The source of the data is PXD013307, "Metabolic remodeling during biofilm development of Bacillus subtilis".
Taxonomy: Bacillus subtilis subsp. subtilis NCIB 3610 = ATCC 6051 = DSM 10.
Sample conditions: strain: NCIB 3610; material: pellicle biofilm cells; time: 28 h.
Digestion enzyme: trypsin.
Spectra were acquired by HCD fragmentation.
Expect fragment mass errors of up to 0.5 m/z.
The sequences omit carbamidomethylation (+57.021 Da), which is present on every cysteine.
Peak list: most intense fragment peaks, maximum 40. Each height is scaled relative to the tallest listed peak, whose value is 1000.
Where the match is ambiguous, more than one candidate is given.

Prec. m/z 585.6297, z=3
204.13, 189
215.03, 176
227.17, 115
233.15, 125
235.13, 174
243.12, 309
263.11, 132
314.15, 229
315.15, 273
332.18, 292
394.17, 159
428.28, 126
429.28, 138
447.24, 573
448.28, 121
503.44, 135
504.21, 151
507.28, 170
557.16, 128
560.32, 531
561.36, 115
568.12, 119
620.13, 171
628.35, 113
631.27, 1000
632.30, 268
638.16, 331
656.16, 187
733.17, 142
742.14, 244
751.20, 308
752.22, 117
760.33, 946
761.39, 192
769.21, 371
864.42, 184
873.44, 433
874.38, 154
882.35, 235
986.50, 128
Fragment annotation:
204.13: y2
235.13: a2
263.11: b2
314.15: y3-H2O
315.15: y3-NH3
332.18: y3
428.28: y8-H2O²⁺
447.24: y4
448.28: y4 iso1
560.32: y5
561.36: y5 iso1
631.27: y6
632.30: y6 iso1
638.16: b5-H2O
656.16: b5
751.20: b6-H2O
752.22: b6-H2O iso1
760.33: y7
761.39: y7 iso1
769.21: b6
873.44: y8
874.38: y8 iso1
882.35: b7
986.50: y9
Peptide matches: {"MMTEYLLLEAIDQGK": "high, 99%"}
Modifications: none
Chemical formula: C77H127N17O25S2
Precursor mass error: +2.4 ppm
Matched intensity: 74%
Taxon: Bacillus subtilis
Precursor neutral mass: 1753.867 Da
Order not shown by the fragments: T3-Y5, G14-K15